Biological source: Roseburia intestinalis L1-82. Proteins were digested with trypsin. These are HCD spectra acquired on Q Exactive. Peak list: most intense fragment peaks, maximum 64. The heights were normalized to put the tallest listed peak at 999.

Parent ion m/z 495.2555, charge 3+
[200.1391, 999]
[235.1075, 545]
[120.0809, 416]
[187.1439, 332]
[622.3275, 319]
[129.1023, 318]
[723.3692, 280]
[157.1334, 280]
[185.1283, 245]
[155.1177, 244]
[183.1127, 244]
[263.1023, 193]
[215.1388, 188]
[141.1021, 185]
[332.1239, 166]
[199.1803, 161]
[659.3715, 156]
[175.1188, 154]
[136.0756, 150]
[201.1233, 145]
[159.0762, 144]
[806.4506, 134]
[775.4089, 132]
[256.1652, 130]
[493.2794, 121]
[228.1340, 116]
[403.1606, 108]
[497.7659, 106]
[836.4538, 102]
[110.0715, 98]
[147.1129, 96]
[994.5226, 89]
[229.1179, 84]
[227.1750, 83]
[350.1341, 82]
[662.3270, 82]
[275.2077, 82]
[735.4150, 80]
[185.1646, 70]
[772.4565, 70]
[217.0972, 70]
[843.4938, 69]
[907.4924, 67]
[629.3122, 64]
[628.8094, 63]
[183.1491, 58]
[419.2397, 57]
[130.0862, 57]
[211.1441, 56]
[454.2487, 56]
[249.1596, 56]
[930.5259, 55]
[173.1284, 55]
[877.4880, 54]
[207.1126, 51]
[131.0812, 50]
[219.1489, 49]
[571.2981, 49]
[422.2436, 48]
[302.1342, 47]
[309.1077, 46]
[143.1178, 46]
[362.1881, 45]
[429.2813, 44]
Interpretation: NIDFSALTEAM(ox)KK
Estimated confidence: 0.99
Chemical formula: C64H106N16O22S | Precursor mass error: +3.9 ppm | Matched intensity: 46% | Bonds covered: 11 of 12 | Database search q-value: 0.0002 | From protein: DUF4867 domain-containing protein (RIL182_01264, C7GDQ8) | Protein positions: 20-32
Peaks accounted for:
| m/z | ion |
|---|---|
| 147.1129 | y1 |
| 275.2077 | y2 |
| 422.2436 | y3 |
| 493.2794 | y4 |
| 622.3275 | y5 |
| 723.3692 | y6 |
| 362.1881 | y6++ |
| 836.4538 | y7 |
| 907.4924 | y8 |
| 454.2487 | y8++ |
| 994.5226 | y9 |
| 497.7659 | y9++ |
| 571.2981 | y10++ |
| 628.8094 | y11++ |
| 228.1340 | b2 |
| 129.1023 | y1-H2O |
| 130.0862 | y1-NH3 |
| 429.2813 | y4-CH4SO |
| 659.3715 | y6-CH4SO |
| 772.4565 | y7-CH4SO |
| 843.4938 | y8-CH4SO |
| 930.5259 | y9-CH4SO |
| 200.1391 | a2 |
| 302.1342 | TEA internal |
| 332.1239 | DFS-H2O internal |
| 350.1341 | DFS internal |
| 120.0809 | imm. F |
| 629.3122 | y11++ M+1 |